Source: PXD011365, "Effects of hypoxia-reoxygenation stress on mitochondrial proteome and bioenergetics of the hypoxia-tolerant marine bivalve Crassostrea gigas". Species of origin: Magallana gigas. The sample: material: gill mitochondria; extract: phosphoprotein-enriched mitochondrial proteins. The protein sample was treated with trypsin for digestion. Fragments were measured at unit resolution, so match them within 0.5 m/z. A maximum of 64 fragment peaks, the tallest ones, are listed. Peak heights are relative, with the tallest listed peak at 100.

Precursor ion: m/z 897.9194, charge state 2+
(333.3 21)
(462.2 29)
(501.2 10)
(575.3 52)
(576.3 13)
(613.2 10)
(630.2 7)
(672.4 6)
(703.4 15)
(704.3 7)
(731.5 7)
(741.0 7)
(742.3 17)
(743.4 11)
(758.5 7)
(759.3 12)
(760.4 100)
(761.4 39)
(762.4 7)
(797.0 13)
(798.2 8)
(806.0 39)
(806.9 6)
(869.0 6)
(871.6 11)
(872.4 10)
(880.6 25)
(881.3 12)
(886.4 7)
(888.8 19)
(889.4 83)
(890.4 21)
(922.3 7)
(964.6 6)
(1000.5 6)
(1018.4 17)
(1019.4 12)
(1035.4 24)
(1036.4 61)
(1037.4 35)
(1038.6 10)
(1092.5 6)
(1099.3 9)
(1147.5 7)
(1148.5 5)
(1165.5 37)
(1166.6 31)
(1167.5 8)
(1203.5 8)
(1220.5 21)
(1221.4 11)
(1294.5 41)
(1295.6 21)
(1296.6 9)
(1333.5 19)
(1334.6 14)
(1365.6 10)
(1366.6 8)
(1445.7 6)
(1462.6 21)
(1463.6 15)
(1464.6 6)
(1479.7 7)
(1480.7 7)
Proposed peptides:
- IAMNAEEFEGQLESAR [confident]
Modified residues: none; Formula: C75H119N21O28S; Bond coverage: 12 of 15; Residues the ladder does not order: I1-A2, S14-R16
Interpreted peaks: 333.3 y3, 462.2 y4, 575.3 y5, 703.4 y6, 760.4 y7, 889.4 y8, 1036.4 y9, 1165.5 y10, 1294.5 y11, 1365.6 y12, 1479.7 y13, 806.0 y14(2+), 501.2 b5, 630.2 b6, 759.3 b7, 1035.4 b9, 1092.5 b10, 1220.5 b11, 1333.5 b12, 1147.5 y10-H2O, 797.0 y14-H2O(2+), 613.2 b6-NH3, 1018.4 b9-NH3, 1203.5 b11-NH3, 1445.7 b13-NH3, 742.3 b7-NH3 or y7-H2O, 1462.6 b13 or y13-NH3, 888.8 prec-H2O(2+), 576.3 y5 iso1, 704.3 y6 iso1, 761.4 y7 iso1, 890.4 y8 iso1, 1019.4 b9-NH3 iso1, 1037.4 y9 iso1, 1166.6 y10 iso1, 1221.4 b11 iso1, 1295.6 y11 iso1, 1334.6 b12 iso1, 1366.6 y12 iso1, 1480.7 y13 iso1